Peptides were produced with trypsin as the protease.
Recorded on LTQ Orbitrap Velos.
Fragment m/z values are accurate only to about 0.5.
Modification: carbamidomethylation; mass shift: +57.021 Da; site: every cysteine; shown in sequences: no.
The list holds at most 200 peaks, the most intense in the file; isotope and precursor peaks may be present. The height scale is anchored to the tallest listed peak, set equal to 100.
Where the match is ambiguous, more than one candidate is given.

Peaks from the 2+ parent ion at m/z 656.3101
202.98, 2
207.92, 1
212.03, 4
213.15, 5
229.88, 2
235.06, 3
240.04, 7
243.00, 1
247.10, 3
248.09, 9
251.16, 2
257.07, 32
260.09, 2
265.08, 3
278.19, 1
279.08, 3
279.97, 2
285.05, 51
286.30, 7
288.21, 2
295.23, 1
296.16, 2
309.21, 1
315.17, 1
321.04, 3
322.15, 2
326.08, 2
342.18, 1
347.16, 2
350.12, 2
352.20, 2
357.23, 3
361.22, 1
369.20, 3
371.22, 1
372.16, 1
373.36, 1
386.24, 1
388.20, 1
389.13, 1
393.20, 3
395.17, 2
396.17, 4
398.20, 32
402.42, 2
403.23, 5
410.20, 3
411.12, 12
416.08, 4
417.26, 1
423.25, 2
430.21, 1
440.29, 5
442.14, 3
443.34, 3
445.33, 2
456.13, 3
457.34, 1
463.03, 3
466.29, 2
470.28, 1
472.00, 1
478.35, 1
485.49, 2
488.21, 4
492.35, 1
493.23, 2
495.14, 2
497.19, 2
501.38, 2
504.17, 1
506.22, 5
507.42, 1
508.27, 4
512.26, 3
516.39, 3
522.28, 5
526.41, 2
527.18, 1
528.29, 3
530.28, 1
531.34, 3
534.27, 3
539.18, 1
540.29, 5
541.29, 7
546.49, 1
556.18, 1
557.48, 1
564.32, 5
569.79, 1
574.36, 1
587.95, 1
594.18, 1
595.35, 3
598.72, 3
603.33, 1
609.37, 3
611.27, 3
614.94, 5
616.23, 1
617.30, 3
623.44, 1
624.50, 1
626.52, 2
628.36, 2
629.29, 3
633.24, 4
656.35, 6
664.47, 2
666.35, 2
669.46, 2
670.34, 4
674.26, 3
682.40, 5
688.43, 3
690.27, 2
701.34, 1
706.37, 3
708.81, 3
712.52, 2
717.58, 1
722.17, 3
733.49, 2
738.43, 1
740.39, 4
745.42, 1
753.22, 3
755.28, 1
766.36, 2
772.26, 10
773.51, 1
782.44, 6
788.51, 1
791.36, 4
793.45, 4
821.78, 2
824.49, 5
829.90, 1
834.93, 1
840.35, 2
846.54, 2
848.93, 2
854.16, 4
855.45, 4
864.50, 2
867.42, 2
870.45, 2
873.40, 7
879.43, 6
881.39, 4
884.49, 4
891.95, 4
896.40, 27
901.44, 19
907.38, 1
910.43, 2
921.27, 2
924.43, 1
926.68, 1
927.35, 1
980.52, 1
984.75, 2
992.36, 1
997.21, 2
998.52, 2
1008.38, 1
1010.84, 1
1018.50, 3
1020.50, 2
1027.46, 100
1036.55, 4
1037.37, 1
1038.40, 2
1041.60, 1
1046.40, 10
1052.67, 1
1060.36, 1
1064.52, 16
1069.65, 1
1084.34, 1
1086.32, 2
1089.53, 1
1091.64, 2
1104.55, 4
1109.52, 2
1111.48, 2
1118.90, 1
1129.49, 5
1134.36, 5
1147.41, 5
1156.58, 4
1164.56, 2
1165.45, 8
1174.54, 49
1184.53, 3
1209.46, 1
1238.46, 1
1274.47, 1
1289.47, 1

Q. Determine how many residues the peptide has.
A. 10 residues.

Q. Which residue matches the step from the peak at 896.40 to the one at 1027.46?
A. The gap amounts to 131.06; the matching residue is methionine (M) at residue mass 131.04.

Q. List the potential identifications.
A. HFMNLEEYTK (99%)

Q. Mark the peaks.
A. [(248.09, "y2"), (411.12, "y3"), (540.29, "y4"), (782.44, "y6"), (896.40, "y7"), (1027.46, "y8"), (1174.54, "y9"), (285.05, "b2"), (416.08, "b3"), (772.26, "b6"), (901.44, "b7"), (1064.52, "b8"), (1165.45, "b9"), (393.20, "y3-H2O"), (1156.58, "y9-H2O"), (398.20, "b3-H2O"), (512.26, "b4-H2O"), (1046.40, "b8-H2O"), (1147.41, "b9-H2O"), (257.07, "a2"), (417.26, "b3 13C")]